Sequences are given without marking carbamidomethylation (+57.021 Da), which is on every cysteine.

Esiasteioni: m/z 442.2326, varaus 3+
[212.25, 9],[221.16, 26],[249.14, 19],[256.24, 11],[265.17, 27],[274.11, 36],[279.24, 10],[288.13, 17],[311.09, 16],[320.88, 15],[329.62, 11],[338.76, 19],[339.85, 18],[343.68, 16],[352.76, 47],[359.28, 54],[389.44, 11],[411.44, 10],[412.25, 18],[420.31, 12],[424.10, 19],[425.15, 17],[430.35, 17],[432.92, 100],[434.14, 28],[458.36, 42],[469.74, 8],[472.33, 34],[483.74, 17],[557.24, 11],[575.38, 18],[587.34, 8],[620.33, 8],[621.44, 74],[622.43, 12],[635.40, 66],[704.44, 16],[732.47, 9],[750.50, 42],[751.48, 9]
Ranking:
1. K[+8.0142]HDSVEYVFGK[+8.0142] (very strong)
Mods: a heavy SILAC label on K1 and a heavy SILAC label on K11
Formula: C48[13C]12H89N11[15N]4O18
Calculated monoisotopic mass: 1323.6794 Da
Precursor mass error: -2.6 ppm
Backbone bonds with an ion: 6 of 10
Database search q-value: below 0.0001
From protein: 2-oxoglutarate dehydrogenase E1 component (odhA, A6QGW6)
Protein positions: 477-487
Observed mass: 1323.676 Da
Order not fixed by the main ion series: K1-H2, D3-V5, G10-K11
Assigned peaks: 212.25 = y2, 359.28 = y3, 458.36 = y4, 621.44 = y5, 750.50 = y6, 274.11 = b2, 575.38 = b5, 288.13 = b5++, 704.44 = b6, 352.76 = b6++, 483.74 = b8++, 732.47 = y6-H2O, 256.24 = b2-H2O, 279.24 = b5-H2O++, 622.43 = y5 iso1, 751.48 = y6 iso1

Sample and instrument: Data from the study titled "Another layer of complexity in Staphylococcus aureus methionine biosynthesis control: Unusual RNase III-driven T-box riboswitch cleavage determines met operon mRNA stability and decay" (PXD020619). The analysed material came from Staphylococcus aureus subsp. aureus str. Newman. The digestion used trypsin. Fragmentation type: CID. Expect fragment mass errors of up to 0.5 m/z.